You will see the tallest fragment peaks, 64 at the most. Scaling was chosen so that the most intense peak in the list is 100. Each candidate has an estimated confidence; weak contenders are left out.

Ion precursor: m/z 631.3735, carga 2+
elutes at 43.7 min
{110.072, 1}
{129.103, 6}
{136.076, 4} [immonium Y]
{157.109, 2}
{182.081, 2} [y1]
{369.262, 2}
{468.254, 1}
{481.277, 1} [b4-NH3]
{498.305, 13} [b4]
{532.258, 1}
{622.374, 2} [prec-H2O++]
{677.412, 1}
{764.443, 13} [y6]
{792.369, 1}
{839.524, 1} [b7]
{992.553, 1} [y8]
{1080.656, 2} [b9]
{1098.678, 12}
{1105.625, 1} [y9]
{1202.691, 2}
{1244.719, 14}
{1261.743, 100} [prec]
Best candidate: RILDGKRIQY [0.99]
Mods: none
Theoretical neutral mass: 1260.7303 Da
Protein's organism: Homo sapiens
Measured neutral mass: 1260.732 Da
Residues the ladder does not order: L3-D4, G5-R7, I8-Q9

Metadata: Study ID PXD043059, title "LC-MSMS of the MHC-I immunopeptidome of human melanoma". Sampled organism(s): Homo sapiens. These are peptides measured without any protease digest. Analysis was carried out on orbitrap.